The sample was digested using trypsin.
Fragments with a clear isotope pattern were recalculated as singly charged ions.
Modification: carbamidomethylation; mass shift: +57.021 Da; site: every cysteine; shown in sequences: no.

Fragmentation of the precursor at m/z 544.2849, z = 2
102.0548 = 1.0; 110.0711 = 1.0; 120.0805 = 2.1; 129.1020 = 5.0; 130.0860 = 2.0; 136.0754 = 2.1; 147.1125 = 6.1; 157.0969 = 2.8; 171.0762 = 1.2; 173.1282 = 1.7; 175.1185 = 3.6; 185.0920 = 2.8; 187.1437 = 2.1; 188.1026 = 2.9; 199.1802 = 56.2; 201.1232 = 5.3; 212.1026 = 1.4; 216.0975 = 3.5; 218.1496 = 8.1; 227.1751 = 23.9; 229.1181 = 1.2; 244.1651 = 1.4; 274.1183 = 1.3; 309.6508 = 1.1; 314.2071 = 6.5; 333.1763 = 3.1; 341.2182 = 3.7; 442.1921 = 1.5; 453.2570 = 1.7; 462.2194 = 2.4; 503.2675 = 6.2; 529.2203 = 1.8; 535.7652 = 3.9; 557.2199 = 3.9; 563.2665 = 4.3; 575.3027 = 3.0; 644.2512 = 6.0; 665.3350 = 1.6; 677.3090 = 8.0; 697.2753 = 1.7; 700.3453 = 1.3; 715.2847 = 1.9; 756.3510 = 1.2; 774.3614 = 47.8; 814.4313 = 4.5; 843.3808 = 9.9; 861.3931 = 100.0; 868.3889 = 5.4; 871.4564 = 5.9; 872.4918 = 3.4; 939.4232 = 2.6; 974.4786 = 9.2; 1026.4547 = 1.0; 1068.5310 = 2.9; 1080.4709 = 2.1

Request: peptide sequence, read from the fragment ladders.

Precursor (2+) at m/z 544.2849: neutral mass 1086.555 Da.

y ions read from the C-terminal end; the starting point is water plus a proton (19.018):
y1 147.1125: +128.0947 = K
y2 218.1496: +71.0371 = A
y3 333.1763: +115.0267 = D
y4 462.2194: +129.0431 = E
y5 563.2665: +101.0471 = T
y6 677.3090: +114.0425 = N
y7 774.3614: +97.0524 = P
y8 861.3931: +87.0317 = S
y9 974.4786: +113.0855 = L/I
Gap from the last y ion to MH+: 113.08 = L/I

Start at 1.007 (a proton) and follow the b series from the N-terminus:
b2 227.1751: +226.1678 = tentatively L/I + L/I
b3 314.2071: +87.0320 = S

Sequence matched: IISPNTEDAK (theoretical mass 1086.556 Da). The ladders do not distinguish L from I.

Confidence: 0.99
Matched peaks: 861.39 [y_8] | 199.18 [a_2] | 774.36 [y_7] | 227.18 [b_2] | 843.38 [y_8-H2O] | 974.48 [y_9] | 218.15 [y_2] | 677.31 [y_6] | 314.21 [b_3] | 147.11 [y_1] | 201.12 [y_2-NH3] | 129.10 [y_1-H2O] | 563.27 [y_5] | 557.22 [internal-PNTED] | 216.10 [internal-NT] | 333.18 [y_3] | 188.10 [internal-NT-CO] | 157.10 [internal-SP-CO] | 185.09 [internal-SP] | 462.22 [y_4] | 130.09 [y_1-NH3] | 442.19 [internal-PNTE] | 212.10 [internal-PN] | 756.35 [y_7-H2O] | 102.05 [imm E]